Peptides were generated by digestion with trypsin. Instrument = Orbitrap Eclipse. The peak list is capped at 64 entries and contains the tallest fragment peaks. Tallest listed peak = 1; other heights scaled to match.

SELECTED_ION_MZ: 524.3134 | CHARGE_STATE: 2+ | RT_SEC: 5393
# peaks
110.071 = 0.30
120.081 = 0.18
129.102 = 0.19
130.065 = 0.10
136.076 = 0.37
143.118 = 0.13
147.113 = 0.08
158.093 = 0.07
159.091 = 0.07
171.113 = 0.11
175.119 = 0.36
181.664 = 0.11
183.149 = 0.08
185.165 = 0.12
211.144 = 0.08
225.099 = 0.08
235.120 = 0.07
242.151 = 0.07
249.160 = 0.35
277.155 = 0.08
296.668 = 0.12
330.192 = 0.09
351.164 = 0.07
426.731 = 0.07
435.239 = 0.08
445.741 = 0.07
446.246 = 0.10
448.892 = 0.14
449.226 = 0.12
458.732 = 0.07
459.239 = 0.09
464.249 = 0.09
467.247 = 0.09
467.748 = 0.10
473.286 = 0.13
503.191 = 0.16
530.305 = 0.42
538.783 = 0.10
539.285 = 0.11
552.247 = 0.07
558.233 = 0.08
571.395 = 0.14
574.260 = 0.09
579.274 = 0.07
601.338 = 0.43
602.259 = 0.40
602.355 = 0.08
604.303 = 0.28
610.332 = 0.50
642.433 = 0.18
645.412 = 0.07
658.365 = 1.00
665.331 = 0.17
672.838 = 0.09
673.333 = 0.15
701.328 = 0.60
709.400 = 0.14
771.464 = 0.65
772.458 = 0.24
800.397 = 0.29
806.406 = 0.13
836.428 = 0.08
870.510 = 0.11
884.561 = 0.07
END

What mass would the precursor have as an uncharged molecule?
By the relation M = (m/z − 1.00728) × 2, M is 1046.612 Da.

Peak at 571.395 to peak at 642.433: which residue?
They sit 71.038 apart, and that matches alanine (A) (residue mass 71.037).

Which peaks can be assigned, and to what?
| m/z | ion |
|---|---|
| 175.12 | y1 +R |
| 571.40 | y5 |
| 642.43 | y6 +A |
| 771.46 | y7 +E |
| 884.56 | y8 +L |
| 277.16 | b2 +YL |
| 158.09 | y1-NH3 |
| 249.16 | a2 |
| 242.15 | int. AGI |
| 136.08 | immonium Y |

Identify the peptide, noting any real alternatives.
- YLEAGILIR (confidence 99%)
Probable co-eluting peptide: HSYDVVVIGAGGAGLR, 3+, precursor 524.28. Ions: b2 225.10, y5 473.29, b4 503.19, y6 530.31, b5 602.26, y8 658.37, b6 701.33, b7 800.40